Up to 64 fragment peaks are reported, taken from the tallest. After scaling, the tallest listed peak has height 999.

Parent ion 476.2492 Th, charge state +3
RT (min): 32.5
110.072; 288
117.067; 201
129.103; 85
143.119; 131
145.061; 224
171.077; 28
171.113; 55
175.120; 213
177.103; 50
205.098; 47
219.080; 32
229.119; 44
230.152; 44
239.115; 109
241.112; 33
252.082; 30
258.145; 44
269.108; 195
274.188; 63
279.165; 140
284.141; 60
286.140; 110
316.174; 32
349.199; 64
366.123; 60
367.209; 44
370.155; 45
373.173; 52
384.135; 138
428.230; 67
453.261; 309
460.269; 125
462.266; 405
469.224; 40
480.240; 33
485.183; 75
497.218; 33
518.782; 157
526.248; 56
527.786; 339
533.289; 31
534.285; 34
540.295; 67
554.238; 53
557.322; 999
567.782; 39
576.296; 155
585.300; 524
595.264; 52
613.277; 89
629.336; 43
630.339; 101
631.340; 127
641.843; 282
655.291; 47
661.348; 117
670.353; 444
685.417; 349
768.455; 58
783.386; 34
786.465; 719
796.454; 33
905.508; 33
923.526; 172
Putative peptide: SGLDMHTKPWVR (99%)
Modified residues: none | Elemental formula: C63H99N19O17S | Monoisotopic mass: 1425.7187 Da | Precursor mass error: +4.9 ppm | Intensity explained: 87% | Bonds covered: 11 of 11 | Stretches of unproven order: none
Marked peaks: imm H (110.07); a2 (117.07); int(GL-CO) (143.12); b2 (145.06); int(GL) (171.11); y1 (175.12); int(LD) (229.12); a3 (230.15); int(HT) (239.12); int(MH-CO) (241.11); b3 (258.15); int(MH) (269.11); y2 (274.19); y4^2 (279.17); int(PW) (284.14); int(GLD) (286.14); int(HTK-H2O) (349.20); int(HTK) (367.21); int(MHT) (370.16); b4 (373.17); int(DMH) (384.14); y10^3 (428.23); y7-H2O^2 (453.26); y3 (460.27); y7^2 (462.27); int(DMHT) (485.18); int(LDMH) (497.22); y8-H2O^2 (518.78); y8^2 (527.79); y4-NH3 (540.30); y4 (557.32); y9-H2O^2 (576.30); y9^2 (585.30); y10^2 (641.84); y11-H2O^2 (661.35); y11^2 (670.35); y5 (685.42); y6-H2O (768.46); y6 (786.47); y7-H2O (905.51); y7 (923.53)

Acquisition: The analysed material came from Homo sapiens. Peptides were fragmented with HCD.